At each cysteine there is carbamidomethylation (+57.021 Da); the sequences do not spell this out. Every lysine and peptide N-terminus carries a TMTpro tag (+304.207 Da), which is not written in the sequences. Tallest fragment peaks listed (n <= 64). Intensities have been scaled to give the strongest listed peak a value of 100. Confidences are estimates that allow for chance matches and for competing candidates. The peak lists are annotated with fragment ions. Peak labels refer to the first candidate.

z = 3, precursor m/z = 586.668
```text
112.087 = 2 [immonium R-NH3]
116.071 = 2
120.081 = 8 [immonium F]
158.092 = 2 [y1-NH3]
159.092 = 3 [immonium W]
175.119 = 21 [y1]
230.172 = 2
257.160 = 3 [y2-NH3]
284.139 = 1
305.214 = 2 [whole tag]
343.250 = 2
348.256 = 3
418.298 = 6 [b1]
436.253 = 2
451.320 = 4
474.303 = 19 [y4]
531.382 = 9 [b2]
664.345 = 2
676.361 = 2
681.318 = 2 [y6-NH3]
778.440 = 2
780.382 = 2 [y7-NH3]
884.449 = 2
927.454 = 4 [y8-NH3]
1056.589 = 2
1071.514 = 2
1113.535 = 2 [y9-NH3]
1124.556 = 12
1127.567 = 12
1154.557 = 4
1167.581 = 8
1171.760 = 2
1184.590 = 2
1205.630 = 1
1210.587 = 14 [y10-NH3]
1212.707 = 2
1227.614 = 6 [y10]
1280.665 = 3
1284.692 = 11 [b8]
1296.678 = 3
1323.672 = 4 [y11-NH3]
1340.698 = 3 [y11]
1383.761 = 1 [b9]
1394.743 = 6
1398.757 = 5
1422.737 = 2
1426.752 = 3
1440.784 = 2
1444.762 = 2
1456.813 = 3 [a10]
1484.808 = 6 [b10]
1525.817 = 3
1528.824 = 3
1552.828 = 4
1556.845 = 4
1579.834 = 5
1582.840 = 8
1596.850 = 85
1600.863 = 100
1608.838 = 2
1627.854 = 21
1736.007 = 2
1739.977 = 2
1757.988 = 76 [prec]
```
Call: IIPWFVSDVTVR + a sodium ion in place of a proton (+21.982 Da) (site open)
Assignment confidence: 90%
Protein: Damage-control phosphatase ARMT1 (Armt1, Q6AYT5)

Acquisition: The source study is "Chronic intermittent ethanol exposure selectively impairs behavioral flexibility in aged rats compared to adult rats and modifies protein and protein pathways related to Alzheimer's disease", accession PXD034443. In terms of species, the sample is from Rattus norvegicus. Experimental condition: material: hippocampus; time: aged (70 weeks old at start); tmt mix: ethanol gavage and water gavage rats; fraction: 24. The digesting enzyme was trypsin. Spectra were acquired on Q Exactive HF.